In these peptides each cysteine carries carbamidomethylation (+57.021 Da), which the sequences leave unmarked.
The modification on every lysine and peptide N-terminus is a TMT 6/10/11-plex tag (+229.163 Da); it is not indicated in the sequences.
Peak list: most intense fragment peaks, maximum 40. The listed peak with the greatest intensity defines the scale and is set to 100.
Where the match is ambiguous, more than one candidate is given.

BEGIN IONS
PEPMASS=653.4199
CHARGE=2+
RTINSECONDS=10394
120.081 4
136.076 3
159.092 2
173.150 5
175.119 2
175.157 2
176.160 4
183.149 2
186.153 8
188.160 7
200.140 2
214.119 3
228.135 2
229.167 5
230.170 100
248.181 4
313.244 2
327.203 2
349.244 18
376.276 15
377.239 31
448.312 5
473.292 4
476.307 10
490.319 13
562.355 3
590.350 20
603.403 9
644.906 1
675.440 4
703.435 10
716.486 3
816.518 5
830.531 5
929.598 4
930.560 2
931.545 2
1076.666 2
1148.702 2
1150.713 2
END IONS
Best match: FVNLLNK
Posterior probability: 98%
Molecular formula: C56[13C]8H106N12[15N]2O14
Calculated mass: 1304.8222 Da
Precursor error: +2.3 ppm
Matched intensity: 83%
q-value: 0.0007
Order not shown by the fragments: none
Annotation: 376.276 -> y1 +K; 490.319 -> y2 +N; 603.403 -> y3 +L; 716.486 -> y4 +L; 830.531 -> y5 +N; 929.598 -> y6 +V; 377.239 -> b1 +F; 476.307 -> b2 +V; 590.350 -> b3 +N; 703.435 -> b4 +L; 816.518 -> b5 +L; 930.560 -> b6 +N; 473.292 -> y2-NH3; 349.244 -> a1; 448.312 -> a2; 562.355 -> a3; 675.440 -> a4; 644.906 -> precursor-NH3 2+; 200.140 -> internal NL-CO; 214.119 -> internal VN; 228.135 -> internal NL; 327.203 -> internal VNL; 120.081 -> imm(F); 230.170 -> tag ion

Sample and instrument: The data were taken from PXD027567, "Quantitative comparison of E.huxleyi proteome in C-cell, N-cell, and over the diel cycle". The sample is from Emiliania huxleyi. Peptides were generated by digestion with trypsin. Fragment spectra were generated by HCD and measured on Q Exactive HF.